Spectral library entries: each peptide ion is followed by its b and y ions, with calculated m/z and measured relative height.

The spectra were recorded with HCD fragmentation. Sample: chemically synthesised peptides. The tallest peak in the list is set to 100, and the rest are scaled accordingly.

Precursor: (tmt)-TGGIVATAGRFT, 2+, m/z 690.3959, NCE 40
120.066, 6.0% y(1)
267.134, 20.0% y(2)
331.218, 34.0% b(1)
388.239, 14.0% b(2)
423.235, 4.0% y(3)
445.261, 44.0% b(3)
480.257, 7.0% y(4)
551.294, 10.0% y(5)
557.333, 43.0% b(10)²⁺
558.345, 100.0% b(4)
630.867, 8.0% b(11)²⁺
652.341, 7.0% y(6)
657.413, 65.0% b(5)
723.378, 12.0% y(7)
728.450, 44.0% b(6)
822.447, 13.0% y(8)
829.498, 21.0% b(7)
900.535, 7.0% b(8)
935.531, 4.0% y(9)
957.557, 12.0% b(9)
992.552, 5.0% y(10)
1049.574, 18.0% y(11)

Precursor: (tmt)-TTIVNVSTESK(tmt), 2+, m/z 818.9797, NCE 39
331.218, 51.0% b(1)
376.276, 39.0% y(1)
432.266, 100.0% b(2)
463.308, 67.0% y(2)
545.350, 90.0% b(3)
592.350, 22.0% y(3)
644.418, 58.0% b(4)
693.398, 25.0% y(4)
758.461, 68.0% b(5)
780.430, 63.0% y(5)
857.529, 30.0% b(6)
879.498, 21.0% y(6)
944.561, 13.0% b(7)
993.541, 41.0% y(7)
1045.609, 4.0% b(8)
1092.610, 34.0% y(8)
1174.652, 10.0% b(9)
1205.694, 10.0% y(9)
1261.684, 4.0% b(10)
1306.742, 13.0% y(10)

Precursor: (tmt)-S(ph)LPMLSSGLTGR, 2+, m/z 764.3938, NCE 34
175.119, 43.0% y(1)
232.140, 5.0% y(2)
333.188, 8.0% y(3)
397.169, 54.0% b(1)
503.294, 9.0% y(5)
509.771, 6.0% y(10)²⁺
510.253, 8.0% b(2)
590.326, 8.0% y(6)
677.358, 19.0% y(7)
738.346, 11.0% b(4)
790.442, 13.0% y(8)
851.430, 8.0% b(5)
921.482, 8.0% y(9)
1018.535, 100.0% y(10)
1131.619, 33.0% y(11)

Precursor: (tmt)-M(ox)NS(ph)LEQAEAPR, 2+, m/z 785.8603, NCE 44
175.119, 79.0% y(1)
272.172, 81.0% y(2)
343.209, 100.0% y(3)
377.206, 7.0% b(1)
472.251, 15.0% y(4)
543.289, 18.0% y(5)
671.347, 42.0% y(6)
800.390, 17.0% y(7)
900.374, 5.0% b(5)
913.474, 16.0% y(8)

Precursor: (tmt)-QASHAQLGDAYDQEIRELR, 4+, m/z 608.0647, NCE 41
175.119, 35.0% y(1)
288.203, 31.0% y(2)
327.182, 44.0% b(4)²⁺
343.719, 8.0% y(5)²⁺
358.229, 34.0% b(1)
362.701, 17.0% b(5)²⁺
408.240, 1.0% y(6)²⁺
417.246, 7.0% y(3)
426.730, 11.0% b(6)²⁺
429.266, 45.0% b(2)
472.270, 21.0% y(7)²⁺
516.298, 100.0% b(3)
529.783, 2.0% y(8)²⁺
569.296, 6.0% b(9)²⁺
611.315, 3.0% y(9)²⁺
646.833, 15.0% y(10)²⁺
653.357, 16.0% b(4)
686.431, 2.0% y(5)
724.394, 10.0% b(5)
732.857, 5.0% y(12)²⁺
789.400, 3.0% y(13)²⁺
852.453, 2.0% b(6)
943.532, 1.0% y(7)

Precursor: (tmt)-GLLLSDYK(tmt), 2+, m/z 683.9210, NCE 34
287.192, 17.0% b(1)
376.276, 19.0% y(1)
400.276, 39.0% b(2)
513.360, 53.0% b(3)
539.339, 100.0% y(2)
626.444, 36.0% b(4)
654.366, 14.0% y(3)
713.476, 12.0% b(5)
741.398, 42.0% y(4)
828.503, 78.0% b(6)
854.482, 32.0% y(5)
967.566, 20.0% y(6)
991.566, 9.0% b(7)
1080.650, 6.0% y(7)

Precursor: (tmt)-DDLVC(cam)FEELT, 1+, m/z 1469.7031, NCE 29
345.197, 15.0% b(1)
460.224, 48.0% b(2)
573.308, 45.0% b(3)
672.377, 91.0% b(4)
798.334, 1.0% y(6)
832.407, 46.0% b(5)
979.476, 32.0% b(6)
1108.518, 54.0% b(7)
1237.561, 100.0% b(8)
1350.645, 76.0% b(9)

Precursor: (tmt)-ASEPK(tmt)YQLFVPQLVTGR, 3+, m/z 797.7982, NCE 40
175.119, 28.0% y(1)
232.140, 11.0% y(2)
301.207, 31.0% b(1)
333.188, 16.0% y(3)
385.730, 2.0% y(7)²⁺
388.239, 26.0% b(2)
432.257, 13.0% y(4)
486.300, 27.0% b(5)²⁺
517.282, 58.0% b(3)
545.341, 12.0% y(5)
567.832, 25.0% b(6)²⁺
614.335, 5.0% b(4)
631.861, 81.0% b(7)²⁺
673.399, 8.0% y(6)
688.403, 57.0% b(8)²⁺
761.937, 57.0% b(9)²⁺
770.452, 100.0% y(7)
811.471, 28.0% b(10)²⁺
859.998, 2.0% b(11)²⁺
869.520, 22.0% y(8)
889.530, 2.0% y(13)²⁺
924.027, 4.0% b(12)²⁺
938.056, 17.0% y(14)²⁺
971.593, 3.0% b(5)
980.569, 4.0% b(13)²⁺
1002.578, 1.0% y(15)²⁺
1016.589, 30.0% y(9)
1046.094, 4.0% y(16)²⁺
1109.138, 5.0% b(16)²⁺
1129.673, 21.0% y(10)
1134.656, 2.0% b(6)
1257.731, 14.0% y(11)
1262.714, 3.0% b(7)
1375.799, 3.0% b(8)
1420.795, 13.0% y(12)
1522.867, 2.0% b(9)
1621.935, 2.0% b(10)
1718.988, 8.0% b(11)